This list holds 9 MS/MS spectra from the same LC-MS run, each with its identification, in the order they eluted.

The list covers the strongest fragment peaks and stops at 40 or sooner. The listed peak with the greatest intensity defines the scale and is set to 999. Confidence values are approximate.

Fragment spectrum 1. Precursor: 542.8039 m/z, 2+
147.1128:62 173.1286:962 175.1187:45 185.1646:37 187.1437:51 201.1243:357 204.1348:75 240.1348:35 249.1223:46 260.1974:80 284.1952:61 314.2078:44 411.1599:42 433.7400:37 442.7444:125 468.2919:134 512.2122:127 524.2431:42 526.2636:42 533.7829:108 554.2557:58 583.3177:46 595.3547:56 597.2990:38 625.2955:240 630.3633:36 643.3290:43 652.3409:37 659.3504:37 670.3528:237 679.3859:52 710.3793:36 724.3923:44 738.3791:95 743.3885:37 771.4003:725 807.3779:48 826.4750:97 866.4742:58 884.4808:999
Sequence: TVITSDHALK
Confidence in the match: 0.99
Calculated monoisotopic mass: 1083.5924 Da; Matched intensity: 71%
Fragment annotation: y1 at 147.1128 | a2 at 173.1286 | b2 at 201.1243 | y2 at 260.1974 | b3 at 314.2078 | internal SDHA at 411.1599 | y8-H2O++ at 433.7400 | y8++ at 442.7444 | y4 at 468.2919 | y5 at 583.3177 | y6-H2O at 652.3409 | y6 at 670.3528 | y7 at 771.4003 | y8-H2O at 866.4742 | y8 at 884.4808

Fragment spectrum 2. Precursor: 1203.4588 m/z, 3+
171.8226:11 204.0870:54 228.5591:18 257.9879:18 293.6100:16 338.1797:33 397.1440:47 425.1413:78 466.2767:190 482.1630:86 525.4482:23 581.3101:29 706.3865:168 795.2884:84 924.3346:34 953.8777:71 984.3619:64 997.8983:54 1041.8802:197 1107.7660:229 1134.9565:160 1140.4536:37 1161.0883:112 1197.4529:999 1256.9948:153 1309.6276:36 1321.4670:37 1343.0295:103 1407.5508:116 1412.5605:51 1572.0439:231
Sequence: GDDHGPTDEGDEDFQSHQDNGEEEEEEDYRK
Confidence in the match: 0.90
Calculated monoisotopic mass: 3607.3640 Da; Matched intensity: 83%
Fragment annotation: a4 at 397.1440 | b4 at 425.1413 | y3 at 466.2767 | b5 at 482.1630 | y4 at 581.3101 | b8 at 795.2884 | b9 at 924.3346 | y15++ at 953.8777 | b18++ at 984.3619 | b19++ at 1041.8802 | y28+++ at 1107.7660 | y18++ at 1134.9565 | precursor-H2O+++ at 1197.4529 | y20++ at 1256.9948 | y22++ at 1343.0295 | y23++ at 1407.5508 | y11 at 1412.5605 | b28++ at 1572.0439

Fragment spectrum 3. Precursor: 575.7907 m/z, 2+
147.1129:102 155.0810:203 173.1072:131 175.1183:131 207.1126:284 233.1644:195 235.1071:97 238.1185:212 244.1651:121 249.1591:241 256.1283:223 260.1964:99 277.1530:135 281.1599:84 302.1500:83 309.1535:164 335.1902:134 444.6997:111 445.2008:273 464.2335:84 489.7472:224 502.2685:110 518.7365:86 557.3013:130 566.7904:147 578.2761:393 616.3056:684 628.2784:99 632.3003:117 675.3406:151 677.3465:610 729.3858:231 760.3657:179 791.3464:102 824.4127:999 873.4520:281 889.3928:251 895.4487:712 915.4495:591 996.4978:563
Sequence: GPTAFVNESTK
Confidence in the match: 0.99
Calculated monoisotopic mass: 1149.5666 Da; Matched intensity: 47%
Fragment annotation: y1 at 147.1129 | b2 at 155.0810 | b3-H2O at 238.1185 | b3 at 256.1283 | b4-H2O at 309.1535 | y3 at 335.1902 | y4 at 464.2335 | y9-H2O++ at 489.7472 | y5 at 578.2761 | y6 at 677.3465 | y7 at 824.4127 | y8 at 895.4487 | y9 at 996.4978

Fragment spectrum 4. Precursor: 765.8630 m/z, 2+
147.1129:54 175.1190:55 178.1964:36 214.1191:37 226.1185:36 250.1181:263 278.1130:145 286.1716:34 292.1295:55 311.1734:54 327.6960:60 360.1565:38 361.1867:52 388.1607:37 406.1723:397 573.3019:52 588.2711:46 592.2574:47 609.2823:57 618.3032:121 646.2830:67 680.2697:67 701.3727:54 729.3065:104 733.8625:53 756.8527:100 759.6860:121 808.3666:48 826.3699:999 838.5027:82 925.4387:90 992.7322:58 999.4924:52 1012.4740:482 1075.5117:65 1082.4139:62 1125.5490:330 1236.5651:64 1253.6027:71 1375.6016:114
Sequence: NYQISVPHNESDK
Confidence in the match: 0.99
Calculated monoisotopic mass: 1529.7110 Da; Matched intensity: 69%
Fragment annotation: y1 at 147.1129 | a2 at 250.1181 | b2 at 278.1130 | internal YQ at 292.1295 | b3-H2O at 388.1607 | b3 at 406.1723 | b5-H2O at 588.2711 | y5 at 592.2574 | y11-H2O++ at 618.3032 | precursor-H2O++ at 756.8527 | y7-H2O at 808.3666 | y7 at 826.3699 | y8 at 925.4387 | y9 at 1012.4740 | y10 at 1125.5490 | y11 at 1253.6027

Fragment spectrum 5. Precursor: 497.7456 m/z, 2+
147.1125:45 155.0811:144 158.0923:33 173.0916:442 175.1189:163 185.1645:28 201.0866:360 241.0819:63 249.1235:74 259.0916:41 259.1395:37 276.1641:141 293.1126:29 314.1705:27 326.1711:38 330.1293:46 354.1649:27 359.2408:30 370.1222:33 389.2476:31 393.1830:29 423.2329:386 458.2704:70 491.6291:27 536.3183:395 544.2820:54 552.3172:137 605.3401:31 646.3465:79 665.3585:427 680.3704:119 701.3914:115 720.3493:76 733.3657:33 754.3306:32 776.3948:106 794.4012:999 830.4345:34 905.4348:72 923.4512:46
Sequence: AEEELFTR
Confidence in the match: 0.99
Calculated monoisotopic mass: 993.4767 Da; Matched intensity: 75%
Fragment annotation: y1-NH3 at 158.0923 | a2 at 173.0916 | y1 at 175.1189 | b2 at 201.0866 | internal EE-H2O at 241.0819 | internal FT at 249.1235 | internal EE at 259.0916 | y2-NH3 at 259.1395 | y2 at 276.1641 | b3 at 330.1293 | y3 at 423.2329 | y4 at 536.3183 | y5 at 665.3585 | y6-H2O at 776.3948 | y6 at 794.4012 | y7-H2O at 905.4348 | y7 at 923.4512

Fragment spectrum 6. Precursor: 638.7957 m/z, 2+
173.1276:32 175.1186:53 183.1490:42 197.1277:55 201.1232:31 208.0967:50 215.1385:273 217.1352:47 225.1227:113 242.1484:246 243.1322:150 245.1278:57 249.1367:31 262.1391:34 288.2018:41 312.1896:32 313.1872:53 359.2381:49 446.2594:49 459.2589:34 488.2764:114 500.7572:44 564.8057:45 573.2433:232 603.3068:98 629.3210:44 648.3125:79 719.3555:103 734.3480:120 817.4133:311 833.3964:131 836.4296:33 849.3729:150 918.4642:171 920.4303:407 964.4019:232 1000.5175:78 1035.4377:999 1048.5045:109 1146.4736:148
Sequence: LQADDMDELAR
Confidence in the match: 0.99
Calculated monoisotopic mass: 1275.5765 Da; Matched intensity: 59%
Fragment annotation: y1 at 175.1186 | internal EL-CO at 215.1385 | b2-NH3 at 225.1227 | b2 at 242.1484 | internal EL at 243.1322 | b3 at 313.1872 | y3 at 359.2381 | y4 at 488.2764 | y10-H2O++ at 573.2433 | y5 at 603.3068 | y6 at 734.3480 | y7 at 849.3729 | y8 at 964.4019 | y9 at 1035.4377 | y10-NH3 at 1146.4736

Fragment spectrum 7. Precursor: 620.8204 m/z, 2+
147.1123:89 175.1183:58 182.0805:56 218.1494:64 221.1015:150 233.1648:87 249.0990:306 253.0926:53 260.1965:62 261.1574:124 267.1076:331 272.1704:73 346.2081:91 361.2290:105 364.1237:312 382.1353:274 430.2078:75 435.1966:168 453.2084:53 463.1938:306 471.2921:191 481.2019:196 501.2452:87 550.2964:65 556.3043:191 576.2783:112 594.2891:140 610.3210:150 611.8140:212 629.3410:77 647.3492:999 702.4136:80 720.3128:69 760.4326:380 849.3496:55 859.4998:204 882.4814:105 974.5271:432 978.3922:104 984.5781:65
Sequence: EHDVLPGFGAAK
Confidence in the match: 0.99
Calculated monoisotopic mass: 1239.6248 Da; Matched intensity: 71%
Fragment annotation: y1 at 147.1123 | y2 at 218.1494 | b2-H2O at 249.0990 | internal HD at 253.0926 | b2 at 267.1076 | y4 at 346.2081 | b3-H2O at 364.1237 | b3 at 382.1353 | internal PGFGA at 430.2078 | a4 at 453.2084 | b4-H2O at 463.1938 | b4 at 481.2019 | internal PGFGAA at 501.2452 | y6 at 550.2964 | b5-H2O at 576.2783 | b5 at 594.2891 | precursor-H2O++ at 611.8140 | y7 at 647.3492 | y8 at 760.4326 | y9 at 859.4998 | y10 at 974.5271

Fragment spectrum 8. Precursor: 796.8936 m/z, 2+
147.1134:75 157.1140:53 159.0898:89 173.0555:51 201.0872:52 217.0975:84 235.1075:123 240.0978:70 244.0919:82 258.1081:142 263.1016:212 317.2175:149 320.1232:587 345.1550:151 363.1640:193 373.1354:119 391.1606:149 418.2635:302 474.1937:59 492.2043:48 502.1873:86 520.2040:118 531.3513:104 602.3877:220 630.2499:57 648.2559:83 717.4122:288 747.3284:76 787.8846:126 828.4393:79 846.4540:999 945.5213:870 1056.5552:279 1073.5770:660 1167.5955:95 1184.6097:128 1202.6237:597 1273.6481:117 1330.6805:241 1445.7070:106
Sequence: FDGAEQVEDALTGLK
Confidence in the match: 0.99
Calculated monoisotopic mass: 1591.7730 Da; Matched intensity: 93%
Fragment annotation: y1 at 147.1134 | internal DG at 173.0555 | internal AE at 201.0872 | a2 at 235.1075 | internal EQ-H2O at 240.0978 | internal DGA at 244.0919 | internal EQ at 258.1081 | b2 at 263.1016 | y3 at 317.2175 | b3 at 320.1232 | a4 at 363.1640 | internal DGAE at 373.1354 | b4 at 391.1606 | y4 at 418.2635 | a5 at 492.2043 | b5-H2O at 502.1873 | b5 at 520.2040 | y5 at 531.3513 | y6 at 602.3877 | b6-H2O at 630.2499 | b6 at 648.2559 | y7 at 717.4122 | b7 at 747.3284 | precursor-H2O++ at 787.8846 | y8-H2O at 828.4393 | y8 at 846.4540 | y9 at 945.5213 | y10-NH3 at 1056.5552 | y10 at 1073.5770 | y11-H2O at 1184.6097 | y11 at 1202.6237 | y12 at 1273.6481 | y13 at 1330.6805 | y14 at 1445.7070

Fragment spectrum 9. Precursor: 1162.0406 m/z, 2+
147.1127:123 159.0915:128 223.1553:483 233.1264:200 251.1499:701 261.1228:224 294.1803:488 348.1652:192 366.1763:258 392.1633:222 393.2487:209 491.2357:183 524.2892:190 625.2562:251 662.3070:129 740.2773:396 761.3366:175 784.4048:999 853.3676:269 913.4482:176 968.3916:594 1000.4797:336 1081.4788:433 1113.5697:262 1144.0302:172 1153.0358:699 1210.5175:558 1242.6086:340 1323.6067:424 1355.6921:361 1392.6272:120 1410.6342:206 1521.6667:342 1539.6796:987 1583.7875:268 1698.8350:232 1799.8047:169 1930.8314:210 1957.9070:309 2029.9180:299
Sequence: HLDGSDDLDIELSEPYMVFK
Confidence in the match: 0.99
Calculated monoisotopic mass: 2322.0726 Da; Matched intensity: 96%
Fragment annotation: y1 at 147.1127 | a2 at 223.1553 | internal PY-CO at 233.1264 | b2 at 251.1499 | internal PY at 261.1228 | y2 at 294.1803 | b3-H2O at 348.1652 | b3 at 366.1763 | internal PYM at 392.1633 | y3 at 393.2487 | y4 at 524.2892 | b6 at 625.2562 | b12++ at 662.3070 | b7 at 740.2773 | b14-H2O++ at 761.3366 | y6 at 784.4048 | b8 at 853.3676 | y7 at 913.4482 | b9 at 968.3916 | y8 at 1000.4797 | b10 at 1081.4788 | y9 at 1113.5697 | precursor-H2O++ at 1153.0358 | b11 at 1210.5175 | y10 at 1242.6086 | b12 at 1323.6067 | y11 at 1355.6921 | b13-H2O at 1392.6272 | b13 at 1410.6342 | b14-H2O at 1521.6667 | b14 at 1539.6796 | y13 at 1583.7875 | y14 at 1698.8350 | b16 at 1799.8047 | b17 at 1930.8314 | y17 at 1957.9070 | b18 at 2029.9180

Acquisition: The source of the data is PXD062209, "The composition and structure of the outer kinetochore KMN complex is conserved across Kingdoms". The sample originates from Arabidopsis thaliana. Sample details: material: cell suspension culture; extract: GSrhino affinity purification, on-bead digest. The protein sample was treated with trypsin for digestion. The spectra were recorded on Q Exactive.